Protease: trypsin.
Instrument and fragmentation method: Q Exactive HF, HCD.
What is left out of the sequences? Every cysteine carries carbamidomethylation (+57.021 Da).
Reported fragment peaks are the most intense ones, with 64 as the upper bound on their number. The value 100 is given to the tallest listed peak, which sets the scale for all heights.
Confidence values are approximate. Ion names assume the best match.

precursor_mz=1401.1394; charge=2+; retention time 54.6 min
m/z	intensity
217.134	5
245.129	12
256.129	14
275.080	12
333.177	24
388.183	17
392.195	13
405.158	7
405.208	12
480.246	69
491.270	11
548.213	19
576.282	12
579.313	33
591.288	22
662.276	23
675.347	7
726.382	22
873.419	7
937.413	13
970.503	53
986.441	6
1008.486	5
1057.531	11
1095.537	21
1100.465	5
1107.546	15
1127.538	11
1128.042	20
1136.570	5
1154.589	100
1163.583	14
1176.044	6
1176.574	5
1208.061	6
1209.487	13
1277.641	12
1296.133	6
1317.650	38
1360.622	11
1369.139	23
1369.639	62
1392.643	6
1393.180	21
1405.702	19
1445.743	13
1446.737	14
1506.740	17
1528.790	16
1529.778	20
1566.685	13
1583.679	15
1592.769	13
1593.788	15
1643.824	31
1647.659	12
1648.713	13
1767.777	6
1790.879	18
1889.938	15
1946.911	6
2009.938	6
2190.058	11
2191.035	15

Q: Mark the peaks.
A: 217.134 PF-CO internal, 245.129 PF internal, 256.129 b3-H2O, 275.080 NC internal, 333.177 y3, 388.183 b4, 392.195 PFF internal, 405.158 CPF internal, 480.246 y4, 548.213 b5, 576.282 PSPFF internal, 579.313 y5, 662.276 PFSSQD internal, 675.347 PSPFFV internal, 726.382 y6, 970.503 y8, 1057.531 y9, 1095.537 y19-CH4SO 2+, 1127.538 y19 2+, 1128.042 y19 2+ iso1, 1136.570 y10-H2O, 1154.589 y10, 1209.487 b11, 1317.650 y11, 1369.139 parent-CH4SO 2+, 1369.639 parent-CH4SO 2+ iso1, 1445.743 y12, 1446.737 y12 iso1, 1528.790 y13-CH4SO, 1583.679 b14-CH4SO, 1592.769 y13, 2009.938 y17, 2190.058 y19-CH4SO

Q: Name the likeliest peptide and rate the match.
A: SSVNCPFSSQDM[+15.9949]KYPSPFFVFGEK - 99%